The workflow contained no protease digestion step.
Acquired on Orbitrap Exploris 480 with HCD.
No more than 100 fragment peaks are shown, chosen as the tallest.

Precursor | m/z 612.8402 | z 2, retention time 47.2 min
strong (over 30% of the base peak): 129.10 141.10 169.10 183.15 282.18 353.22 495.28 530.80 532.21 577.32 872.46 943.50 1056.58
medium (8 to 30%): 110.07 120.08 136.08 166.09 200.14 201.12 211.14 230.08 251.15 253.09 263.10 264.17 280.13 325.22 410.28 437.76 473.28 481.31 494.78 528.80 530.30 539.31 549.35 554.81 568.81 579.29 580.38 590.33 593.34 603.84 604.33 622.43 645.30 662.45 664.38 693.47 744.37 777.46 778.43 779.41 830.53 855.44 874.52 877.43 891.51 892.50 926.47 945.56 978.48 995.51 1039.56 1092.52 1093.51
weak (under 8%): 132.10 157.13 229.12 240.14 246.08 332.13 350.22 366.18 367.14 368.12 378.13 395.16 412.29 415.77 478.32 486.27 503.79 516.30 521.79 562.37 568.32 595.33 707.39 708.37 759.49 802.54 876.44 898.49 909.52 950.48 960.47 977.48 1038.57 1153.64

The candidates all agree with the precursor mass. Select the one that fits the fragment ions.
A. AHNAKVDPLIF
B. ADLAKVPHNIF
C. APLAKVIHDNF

C = APLAKVIHDNF. The number of matched b and y ions is 5 for A, 4 for B and 22 for C.

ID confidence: 99%
Assignments:
ion	m/z
y1	166.09
y2	280.13
y3	395.16
y4	532.21
y5	645.30
y6	744.37
y7	872.46
y8	943.50
y9	1056.58
y9^2	528.80
y10	1153.64
y10^2	577.32
b2	169.10
b3	282.18
b4	353.22
b5	481.31
b6	580.38
b7	693.47
b8	830.53
b8^2	415.77
b9^2	473.28
b10^2	530.30
y2-NH3	263.10
y3-NH3	378.13
y7-NH3	855.44
y8-NH3	926.47
y9-H2O	1038.57
y9-NH3	1039.56
y10-H2O^2	568.32
y10-NH3^2	568.81
b3-H2O	264.17
b6-H2O	562.37
b10-NH3^2	521.79
a2	141.10
a4	325.22
a8	802.54
parent-H2O^2	603.84
parent-NH3^2	604.33
PL-CO internal	183.15
AK internal	200.14
PL internal	211.14
DN internal	230.08
IH internal	251.15
HD internal	253.09
VIH internal	350.22
IHD internal	366.18
HDN internal	367.14
PLAK internal	410.28
LAKV internal	412.29
KVIH internal	478.32
PLAKVI internal	622.43
immonium H	110.07
immonium F	120.08